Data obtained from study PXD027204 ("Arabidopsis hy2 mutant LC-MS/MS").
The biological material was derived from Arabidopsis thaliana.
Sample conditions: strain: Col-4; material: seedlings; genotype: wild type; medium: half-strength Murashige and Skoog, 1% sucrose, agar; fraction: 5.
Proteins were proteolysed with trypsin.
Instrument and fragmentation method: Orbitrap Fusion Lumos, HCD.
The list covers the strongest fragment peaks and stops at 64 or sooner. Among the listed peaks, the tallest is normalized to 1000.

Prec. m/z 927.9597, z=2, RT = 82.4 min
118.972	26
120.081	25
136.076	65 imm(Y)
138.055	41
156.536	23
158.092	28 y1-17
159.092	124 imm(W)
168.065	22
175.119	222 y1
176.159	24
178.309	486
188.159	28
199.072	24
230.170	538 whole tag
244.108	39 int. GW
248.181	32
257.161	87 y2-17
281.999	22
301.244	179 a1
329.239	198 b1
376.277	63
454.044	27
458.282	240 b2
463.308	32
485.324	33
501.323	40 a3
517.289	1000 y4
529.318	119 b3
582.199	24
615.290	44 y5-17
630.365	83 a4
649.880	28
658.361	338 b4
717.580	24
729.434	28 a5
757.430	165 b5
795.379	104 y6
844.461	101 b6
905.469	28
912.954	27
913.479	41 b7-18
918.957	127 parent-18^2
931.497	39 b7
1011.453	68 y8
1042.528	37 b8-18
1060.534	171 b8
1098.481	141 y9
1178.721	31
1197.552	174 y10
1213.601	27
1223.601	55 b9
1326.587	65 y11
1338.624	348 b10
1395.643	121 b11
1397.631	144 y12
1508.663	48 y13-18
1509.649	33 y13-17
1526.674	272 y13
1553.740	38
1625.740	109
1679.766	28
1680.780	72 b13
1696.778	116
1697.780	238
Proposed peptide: [TMT6plex]-VEAEVSSEYDGWVR
Reliability: 0.99
Formula: C79[13C]4H124N19[15N]O28
Theoretical neutral mass: 1853.8998 Da
Mass error: +2.7 ppm
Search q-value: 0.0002
Observed mass: 1853.905 Da
Residues whose order the peaks leave open: W12-V13